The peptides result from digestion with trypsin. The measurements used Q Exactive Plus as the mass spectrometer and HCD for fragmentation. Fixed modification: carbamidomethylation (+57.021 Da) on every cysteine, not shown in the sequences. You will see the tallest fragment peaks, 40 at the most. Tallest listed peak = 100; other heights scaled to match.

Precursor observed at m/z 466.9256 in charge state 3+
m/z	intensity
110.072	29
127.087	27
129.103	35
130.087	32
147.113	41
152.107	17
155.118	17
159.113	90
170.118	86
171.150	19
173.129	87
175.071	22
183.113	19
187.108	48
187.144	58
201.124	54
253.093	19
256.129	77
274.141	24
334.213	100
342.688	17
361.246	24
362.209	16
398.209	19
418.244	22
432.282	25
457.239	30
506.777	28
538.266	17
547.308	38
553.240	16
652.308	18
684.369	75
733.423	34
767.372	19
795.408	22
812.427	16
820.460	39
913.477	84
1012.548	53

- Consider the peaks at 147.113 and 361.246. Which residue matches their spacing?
  For a gap of 214.133, the match is lysine (K) with hydroxyisobutyrylation, with residue mass 214.132.

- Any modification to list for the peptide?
  Yes (hydroxyisobutyrylation on K11).

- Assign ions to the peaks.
  159.113: int SV-CO | 173.129: a2 | 913.477: y7 | 256.129: int SSV-H2O | 684.369: y5 | 201.124: b2 | 1012.548: y8 | 187.108: int SV | 147.113: y1 | 547.308: y4 | 129.103: y1-H2O | 130.087: y1-NH3 | 457.239: y7++ | 110.072: imm(H) | 506.777: y8++ | 432.282: y3 | 274.141: int SSV | 361.246: y2 | 175.071: int SS | 795.408: y6-NH3 | 183.113: b2-H2O | 253.093: int HD | 398.209: y6-NH3++ | 342.688: y5++ | 538.266: int HDAK(hib) | 812.427: y6

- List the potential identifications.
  {"LSSVVTQHDAK(hib)K": "strong"}

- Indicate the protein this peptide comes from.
  Tyrosine--tRNA ligase, cytoplasmic (Yars1, Q91WQ3), residues 136 to 147.

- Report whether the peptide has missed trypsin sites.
  Count: 0.

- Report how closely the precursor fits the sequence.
  Expected m/z 466.9244; deviation +2.5 ppm.

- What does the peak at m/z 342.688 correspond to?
  m/z: 342.688 | Ion: y5++ | Description: the last 5 residues (HDAKK), charge 2+